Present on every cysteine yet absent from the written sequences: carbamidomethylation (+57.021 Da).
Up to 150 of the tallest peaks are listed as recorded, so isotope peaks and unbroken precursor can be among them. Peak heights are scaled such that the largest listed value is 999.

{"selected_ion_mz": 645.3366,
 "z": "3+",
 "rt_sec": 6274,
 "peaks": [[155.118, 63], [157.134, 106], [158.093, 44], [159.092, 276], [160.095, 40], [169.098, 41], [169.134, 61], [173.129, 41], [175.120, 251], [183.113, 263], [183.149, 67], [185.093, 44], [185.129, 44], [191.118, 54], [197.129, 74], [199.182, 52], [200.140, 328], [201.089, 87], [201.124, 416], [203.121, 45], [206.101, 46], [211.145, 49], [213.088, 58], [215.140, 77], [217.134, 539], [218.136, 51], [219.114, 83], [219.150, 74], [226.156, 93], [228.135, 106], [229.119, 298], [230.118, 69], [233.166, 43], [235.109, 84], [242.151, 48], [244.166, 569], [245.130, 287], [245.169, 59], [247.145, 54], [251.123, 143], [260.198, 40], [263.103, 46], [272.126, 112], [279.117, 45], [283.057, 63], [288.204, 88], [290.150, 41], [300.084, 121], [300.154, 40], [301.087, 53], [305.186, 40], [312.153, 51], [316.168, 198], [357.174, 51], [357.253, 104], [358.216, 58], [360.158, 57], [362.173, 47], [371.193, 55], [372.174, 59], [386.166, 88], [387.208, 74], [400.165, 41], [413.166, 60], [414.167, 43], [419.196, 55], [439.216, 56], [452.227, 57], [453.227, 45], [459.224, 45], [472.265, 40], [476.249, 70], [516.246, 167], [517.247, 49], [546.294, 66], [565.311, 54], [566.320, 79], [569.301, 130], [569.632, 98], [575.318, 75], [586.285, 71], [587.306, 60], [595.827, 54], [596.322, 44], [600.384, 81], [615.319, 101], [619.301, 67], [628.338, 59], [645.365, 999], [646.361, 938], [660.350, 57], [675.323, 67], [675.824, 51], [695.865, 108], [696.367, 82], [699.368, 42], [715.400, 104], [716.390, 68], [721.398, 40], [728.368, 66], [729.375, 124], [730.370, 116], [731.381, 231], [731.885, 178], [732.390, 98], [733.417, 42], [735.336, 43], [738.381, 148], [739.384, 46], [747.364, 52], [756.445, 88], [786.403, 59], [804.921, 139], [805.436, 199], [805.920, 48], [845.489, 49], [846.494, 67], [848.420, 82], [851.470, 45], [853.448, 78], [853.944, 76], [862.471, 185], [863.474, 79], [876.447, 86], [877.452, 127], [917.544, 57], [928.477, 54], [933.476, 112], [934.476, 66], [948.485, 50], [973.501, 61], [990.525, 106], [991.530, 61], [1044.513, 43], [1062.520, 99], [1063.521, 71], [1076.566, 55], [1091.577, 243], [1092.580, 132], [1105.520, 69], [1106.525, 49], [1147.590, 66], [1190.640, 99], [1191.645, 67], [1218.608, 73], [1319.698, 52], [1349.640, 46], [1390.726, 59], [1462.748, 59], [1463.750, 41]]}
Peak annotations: y2 at 244.166, y3 at 357.253, y5 at 600.384, y6 at 715.400, y7 at 862.471, y8 at 990.525, y9 at 1091.577, y9^2 at 546.294, y10 at 1190.640, y10^2 at 595.827, y11 at 1319.698, y11^2 at 660.350, y12 at 1390.726, y12^2 at 695.865, y13^2 at 731.381, y14^2 at 804.921, y15^2 at 853.448, y15^3 at 569.301, b2 at 229.119, b6 at 615.319, b13 at 1462.748, y2-H2O at 226.156, y8-NH3 at 973.501, y10-NH3^2 at 587.306, a2 at 201.124, internal-AAE at 272.126, internal-FAA at 290.150, internal-PFA at 316.168, internal-DPF at 360.158, internal-AAEV at 371.193, internal-FAAE at 419.196, internal-VTQF at 476.249, internal-PFAAE at 516.246, y2 13C at 245.169, internal-PFAAE 13C at 517.247, y15^3 13C at 569.632, y12^2 13C at 696.367, y13^2 13C at 731.885, y13^2 13C2 at 732.390, y15^2 13C at 853.944, y7 13C at 863.474, y8 13C at 991.530, y9 13C at 1092.580, y10 13C at 1191.645, b13 13C at 1463.750
Possible sequences:
1) LDPFAAEVTQFDKDLPK 99%
Chemical formula: C89H136N20O28; Precursor mass error: +2.4 ppm; Explained intensity: 34%; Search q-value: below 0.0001; Order not fixed by the main ion series: L1-D2, P16-K17

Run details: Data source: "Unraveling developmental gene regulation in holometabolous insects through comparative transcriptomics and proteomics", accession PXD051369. The sample comes from Bombyx mori. Conditions of this sample: material: whole animal; time: pupa, day 3 post-pupation; stage: pupa. The proteins were cleaved with trypsin. MS instrument: Orbitrap Exploris 480 | fragmentation: HCD.